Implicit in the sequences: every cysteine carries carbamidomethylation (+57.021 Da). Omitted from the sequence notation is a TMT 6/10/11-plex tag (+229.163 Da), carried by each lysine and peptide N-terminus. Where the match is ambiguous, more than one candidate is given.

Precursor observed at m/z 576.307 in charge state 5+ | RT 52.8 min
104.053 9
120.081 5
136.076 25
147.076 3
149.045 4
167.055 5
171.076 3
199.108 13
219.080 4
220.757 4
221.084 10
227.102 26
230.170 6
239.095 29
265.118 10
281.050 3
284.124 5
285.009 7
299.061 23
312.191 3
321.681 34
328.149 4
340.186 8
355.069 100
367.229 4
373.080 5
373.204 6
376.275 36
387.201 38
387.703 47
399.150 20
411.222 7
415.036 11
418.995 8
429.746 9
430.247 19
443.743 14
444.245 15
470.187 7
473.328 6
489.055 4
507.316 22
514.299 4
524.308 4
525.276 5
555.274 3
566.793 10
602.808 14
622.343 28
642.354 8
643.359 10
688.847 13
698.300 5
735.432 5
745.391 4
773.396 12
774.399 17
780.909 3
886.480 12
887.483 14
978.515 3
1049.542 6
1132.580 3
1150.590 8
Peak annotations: 376.275 -> y1+, 507.316 -> y2+, 622.343 -> y3+, 735.432 -> y4+, 978.515 -> y7+, 602.808 -> y9++, 367.229 -> b1+, 514.299 -> b2+, 642.354 -> b3+, 321.681 -> b3++, 773.396 -> b4+, 387.201 -> b4++, 886.480 -> b5+, 443.743 -> b5++, 1049.542 -> b6+, 525.276 -> b6++, 1150.590 -> b7+, 688.847 -> b9++, 745.391 -> b10++, 780.909 -> b11++, 1132.580 -> b7-H2O+, 566.793 -> b7-H2O++, 199.108 -> internal TP, 227.102 -> internal PE, 265.118 -> internal YT, 284.124 -> internal PEG, 328.149 -> internal TPE, 340.186 -> internal PEI, 399.150 -> internal PEGD, 411.222 -> internal PEIA, 470.187 -> internal PEGDA, 524.308 -> internal PEIAL, 104.053 -> imm M, 120.081 -> imm F, 136.076 -> imm Y, 230.170 -> cleaved tag, 444.245 -> b5++ isotope
Top hit: HFQMIYTPEIALPEGDALDMK (confident)
Elemental formula: C125[13C]8H207N27[15N]2O37S2; Calculated mass: 2876.4858 Da; Intensity explained: 55%; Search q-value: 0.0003; Protein: DUF4198 domain-containing protein (DQK91_18590, A0A6P1ZCS2); Organism: Oceanidesulfovibrio marinus; Termini: one end was not made by the enzyme; Residues whose order the peaks leave open: P8-E9, P13-E14, G15-A17

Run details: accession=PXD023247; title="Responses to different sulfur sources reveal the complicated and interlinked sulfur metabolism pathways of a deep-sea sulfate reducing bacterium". Species: Oceanidesulfovibrio marinus. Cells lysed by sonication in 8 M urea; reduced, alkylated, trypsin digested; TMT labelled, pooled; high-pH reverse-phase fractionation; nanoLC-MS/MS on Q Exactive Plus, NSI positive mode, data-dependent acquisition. Recorded for this sample: run type: fraction series; strain: CS1; material: cells. enzyme=trypsin. Fragmentation was carried out by HCD, with Q Exactive Plus as the instrument.